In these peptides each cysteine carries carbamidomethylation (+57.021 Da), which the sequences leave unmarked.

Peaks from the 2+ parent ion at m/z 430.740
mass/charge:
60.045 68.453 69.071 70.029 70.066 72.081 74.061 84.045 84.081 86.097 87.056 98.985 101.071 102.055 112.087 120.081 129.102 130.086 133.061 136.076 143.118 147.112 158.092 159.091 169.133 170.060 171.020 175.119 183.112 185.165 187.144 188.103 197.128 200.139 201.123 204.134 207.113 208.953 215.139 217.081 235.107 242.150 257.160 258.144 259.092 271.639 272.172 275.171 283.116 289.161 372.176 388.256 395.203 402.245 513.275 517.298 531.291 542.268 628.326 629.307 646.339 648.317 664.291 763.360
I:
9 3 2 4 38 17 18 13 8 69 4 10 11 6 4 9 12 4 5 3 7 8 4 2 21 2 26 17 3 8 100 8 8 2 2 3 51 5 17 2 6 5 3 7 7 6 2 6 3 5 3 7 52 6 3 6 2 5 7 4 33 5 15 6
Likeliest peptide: TIEELQK
ID confidence: probable
Molecular formula: C37H65N9O14 | Calculated monoisotopic mass: 859.4651 Da | Share of listed intensity explained: 47% | Bond coverage: 5 of 6
What each peak is: 147.112 -> y1, 275.171 -> y2, 388.256 -> y3, 517.298 -> y4, 646.339 -> y5, 215.139 -> b2, 129.102 -> y1-H2O, 130.086 -> y1-NH3, 257.160 -> y2-H2O, 258.144 -> y2-NH3, 628.326 -> y5-H2O, 629.307 -> y5-NH3, 197.128 -> b2-H2O, 74.061 -> a1, 187.144 -> a2, 372.176 -> internal IEE, 84.045 -> imm E-H2O, 84.081 -> imm K-NH3, 86.097 -> imm L/I, 101.071 -> imm Q, 102.055 -> imm E

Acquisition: Source species: Homo sapiens. The proteins underwent trypsin digestion. Spectra from Q Exactive, fragmentation method HCD.